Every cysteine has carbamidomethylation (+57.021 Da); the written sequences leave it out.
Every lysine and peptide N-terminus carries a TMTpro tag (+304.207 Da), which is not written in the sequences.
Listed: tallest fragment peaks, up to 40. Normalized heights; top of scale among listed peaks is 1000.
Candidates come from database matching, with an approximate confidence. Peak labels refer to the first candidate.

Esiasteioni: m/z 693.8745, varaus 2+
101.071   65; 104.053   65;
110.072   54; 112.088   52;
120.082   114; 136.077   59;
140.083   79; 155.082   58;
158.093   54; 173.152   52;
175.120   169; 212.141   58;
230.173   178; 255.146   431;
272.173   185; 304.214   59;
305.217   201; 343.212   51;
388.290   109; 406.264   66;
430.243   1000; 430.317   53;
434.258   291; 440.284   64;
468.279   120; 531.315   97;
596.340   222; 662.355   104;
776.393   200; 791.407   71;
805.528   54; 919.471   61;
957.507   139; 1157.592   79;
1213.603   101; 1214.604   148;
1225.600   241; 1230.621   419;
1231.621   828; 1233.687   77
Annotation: 175.120 is y1 | 272.173 is y2 | 343.212 is y3 | 430.243 is y4 | 791.407 is y7 | 919.471 is y8 | 468.279 is b1 | 596.340 is b2 | 957.507 is b5 | 158.093 is y1-17 | 255.146 is y2-17 | 440.284 is a1 | 101.071 is imm(Q) | 112.088 is imm(R-17) | 120.082 is imm(F) | 136.077 is imm(Y) | 305.217 is whole tag
First choice: YQVFDSAPR - confident
Modifications: only the fixed ones
Precursor mass error: +5.8 ppm
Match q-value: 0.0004
From protein: Ephexin-1 (Ngef, Q8CHT1)
Taxon: Mus musculus
Observed mass: 1385.734 Da

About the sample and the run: Sample origin: Mus musculus. Digestion: trypsin. MS instrument: Orbitrap Fusion Lumos.